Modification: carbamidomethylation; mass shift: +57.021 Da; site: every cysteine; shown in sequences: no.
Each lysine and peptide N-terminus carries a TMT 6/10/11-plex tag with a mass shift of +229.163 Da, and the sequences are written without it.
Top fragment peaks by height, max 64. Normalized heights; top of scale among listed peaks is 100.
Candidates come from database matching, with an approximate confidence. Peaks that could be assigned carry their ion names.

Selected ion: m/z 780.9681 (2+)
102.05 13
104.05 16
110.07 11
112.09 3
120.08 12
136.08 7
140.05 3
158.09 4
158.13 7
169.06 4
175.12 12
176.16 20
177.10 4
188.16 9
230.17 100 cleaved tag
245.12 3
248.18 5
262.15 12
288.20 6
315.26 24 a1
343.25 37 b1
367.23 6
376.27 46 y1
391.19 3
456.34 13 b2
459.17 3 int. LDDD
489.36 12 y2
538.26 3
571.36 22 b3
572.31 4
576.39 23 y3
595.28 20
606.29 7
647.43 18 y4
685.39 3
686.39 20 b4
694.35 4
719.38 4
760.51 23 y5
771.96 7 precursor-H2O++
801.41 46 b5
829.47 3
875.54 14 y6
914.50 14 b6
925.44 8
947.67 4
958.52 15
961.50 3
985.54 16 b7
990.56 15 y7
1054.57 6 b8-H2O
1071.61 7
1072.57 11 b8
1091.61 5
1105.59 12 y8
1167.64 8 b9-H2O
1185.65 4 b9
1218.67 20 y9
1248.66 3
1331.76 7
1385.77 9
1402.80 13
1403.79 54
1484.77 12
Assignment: ILDDDIASIK - 99%
PTMs: only the fixed ones | Formula: C64[13C]8H123N13[15N]2O22 | Theoretical neutral mass: 1559.9176 Da | Precursor error: +2.6 ppm | Bonds covered: 9 of 9 | Species: Nematostella vectensis | Order taken from the database: none

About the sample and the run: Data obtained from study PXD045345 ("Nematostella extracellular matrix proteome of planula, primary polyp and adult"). Source organism: Nematostella vectensis. Recorded for this sample: material: decellularized mesoglea (extracellular matrix). Digest: trypsin. For these measurements the instrument was Q Exactive.